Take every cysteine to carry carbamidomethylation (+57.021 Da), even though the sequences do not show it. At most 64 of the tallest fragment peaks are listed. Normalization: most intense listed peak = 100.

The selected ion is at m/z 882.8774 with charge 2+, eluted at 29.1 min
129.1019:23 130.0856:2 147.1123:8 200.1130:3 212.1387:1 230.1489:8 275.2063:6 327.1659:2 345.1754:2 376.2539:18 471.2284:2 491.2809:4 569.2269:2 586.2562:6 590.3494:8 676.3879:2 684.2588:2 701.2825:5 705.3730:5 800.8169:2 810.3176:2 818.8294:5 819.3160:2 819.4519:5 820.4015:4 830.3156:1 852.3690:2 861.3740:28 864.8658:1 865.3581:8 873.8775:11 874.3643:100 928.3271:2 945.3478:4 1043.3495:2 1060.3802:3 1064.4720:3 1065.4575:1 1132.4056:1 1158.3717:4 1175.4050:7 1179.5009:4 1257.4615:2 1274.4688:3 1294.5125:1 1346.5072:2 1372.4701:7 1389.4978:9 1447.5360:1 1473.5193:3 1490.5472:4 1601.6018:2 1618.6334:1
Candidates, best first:
1. (+43.01)-RAAEDDEDDDVDTKK [99%]
Modifications: carbamylation on the N-terminus
Calculated monoisotopic mass: 1763.7446 Da
Error: -2.5 ppm
Intensity explained: 81%
Bonds covered: 12 of 14
Organism: Homo sapiens
Peak annotations: precursor-NH3^2+ (874.36); y1-H2O (129.10); y3 (376.25); precursor-H2O^2+ (873.88); b12 (1389.50); y5 (590.35); internal TK (230.15); y1 (147.11); b12-NH3 (1372.47); b10 (1175.41); y2 (275.21); b5 (586.26); y6 (705.37); b6 (701.28); y7 (820.40); b10-NH3 (1158.37); y4 (491.28); y10 (1179.50); b13 (1490.55); b8 (945.35); y9 (1064.47); b11 (1274.47); b9 (1060.38); b13-NH3 (1473.52); b1 (200.11); y1-NH3 (130.09); b5-NH3 (569.23); b4 (471.23); b6-NH3 (684.26); b14-NH3 (1601.60); b9-NH3 (1043.35); internal DTK (345.18); b8-NH3 (928.33); b14-H2O^2+ (800.82); internal DTK-H2O (327.17); b7 (830.32); b14 (1618.63); internal TK-H2O (212.14); y11 (1294.51)

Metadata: The specimen is from Homo sapiens. Experimental condition: material: cell line; strain: 59M. Digestion protease: trypsin. The technique used to fragment the peptides was HCD.